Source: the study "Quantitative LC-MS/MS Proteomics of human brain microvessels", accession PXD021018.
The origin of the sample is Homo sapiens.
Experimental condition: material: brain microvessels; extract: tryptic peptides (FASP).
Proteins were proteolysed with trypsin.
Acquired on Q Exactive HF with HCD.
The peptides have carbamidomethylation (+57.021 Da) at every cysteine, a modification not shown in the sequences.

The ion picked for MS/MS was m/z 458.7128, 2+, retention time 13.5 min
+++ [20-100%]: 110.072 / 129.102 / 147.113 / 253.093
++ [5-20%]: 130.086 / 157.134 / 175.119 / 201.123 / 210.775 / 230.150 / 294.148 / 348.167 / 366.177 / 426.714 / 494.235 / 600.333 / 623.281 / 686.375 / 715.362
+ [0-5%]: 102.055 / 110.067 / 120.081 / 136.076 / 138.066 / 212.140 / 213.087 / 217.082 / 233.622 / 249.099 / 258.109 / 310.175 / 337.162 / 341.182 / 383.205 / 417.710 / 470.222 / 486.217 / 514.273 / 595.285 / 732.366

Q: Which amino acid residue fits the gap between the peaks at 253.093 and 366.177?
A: Peak-to-peak difference 113.084; matches leucine or isoleucine (L/I), residue mass 113.084.

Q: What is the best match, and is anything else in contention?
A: HDLQEM[Oxidation]K (99%)

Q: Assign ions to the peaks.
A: imm. E = 102.055, imm. H = 110.072, y1-H2O = 129.102, y1-NH3 = 130.086, y1 = 147.113, y2-CH4SO = 230.150, b2 = 253.093, internal-QE = 258.109, y2 = 294.148, b3-H2O = 348.167, b3 = 366.177, precursor-CH4SO++ = 426.714, internal-DLQE = 486.217, b4 = 494.235, a5 = 595.285, y5-CH4SO = 600.333, b5 = 623.281, y6-CH4SO = 715.362

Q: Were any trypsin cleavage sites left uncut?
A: None were missed.